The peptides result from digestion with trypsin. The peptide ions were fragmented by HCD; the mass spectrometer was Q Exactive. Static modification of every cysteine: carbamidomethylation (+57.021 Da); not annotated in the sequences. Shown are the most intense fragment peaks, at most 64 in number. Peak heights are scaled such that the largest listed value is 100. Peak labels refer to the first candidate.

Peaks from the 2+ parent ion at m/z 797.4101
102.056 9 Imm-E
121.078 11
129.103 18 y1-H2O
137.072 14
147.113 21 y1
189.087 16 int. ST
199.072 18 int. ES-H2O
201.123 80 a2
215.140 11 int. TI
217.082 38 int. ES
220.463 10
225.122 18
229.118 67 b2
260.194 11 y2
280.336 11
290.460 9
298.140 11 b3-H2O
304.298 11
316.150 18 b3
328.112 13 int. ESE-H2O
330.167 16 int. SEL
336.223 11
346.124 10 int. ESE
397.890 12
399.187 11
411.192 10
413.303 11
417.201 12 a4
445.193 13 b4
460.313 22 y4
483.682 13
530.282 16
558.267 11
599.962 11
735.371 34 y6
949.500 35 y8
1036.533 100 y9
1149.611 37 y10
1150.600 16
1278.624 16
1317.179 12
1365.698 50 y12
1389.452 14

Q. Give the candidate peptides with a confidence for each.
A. VESELSTICDSILK
Certainty: 99%
Lower-ranked matches: none

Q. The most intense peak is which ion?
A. For m/z 1036.533, the assignment is y9: the last 9 residues (STICDSILK), charge 1+.

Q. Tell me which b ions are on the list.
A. b2, b3 and b4.